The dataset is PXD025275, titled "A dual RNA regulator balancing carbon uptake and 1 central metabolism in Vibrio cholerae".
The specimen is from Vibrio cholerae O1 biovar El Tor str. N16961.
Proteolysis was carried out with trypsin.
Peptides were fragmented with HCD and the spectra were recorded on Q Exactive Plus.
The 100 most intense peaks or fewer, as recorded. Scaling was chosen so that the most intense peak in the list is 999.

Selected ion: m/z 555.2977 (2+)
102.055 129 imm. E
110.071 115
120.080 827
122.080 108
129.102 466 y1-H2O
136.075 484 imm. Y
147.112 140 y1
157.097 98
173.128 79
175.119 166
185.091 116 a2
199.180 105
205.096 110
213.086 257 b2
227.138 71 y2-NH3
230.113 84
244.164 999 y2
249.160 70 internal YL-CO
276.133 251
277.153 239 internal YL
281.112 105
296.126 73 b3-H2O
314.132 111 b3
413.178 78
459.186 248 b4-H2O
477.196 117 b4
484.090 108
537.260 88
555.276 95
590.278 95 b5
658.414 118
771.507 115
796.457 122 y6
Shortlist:
1. [+26.0157]-EGTYLYIPK	0.90
Error: +0.3 ppm | Matched intensity: 59% | Backbone bonds with an ion: 6 of 8 | Protein match: YcgL domain-containing protein VC_1957 (VC_1957, Q9KQP1) | Neutral mass: 1108.581 Da | Order not shown by the fragments: E1-G2, Y6-I7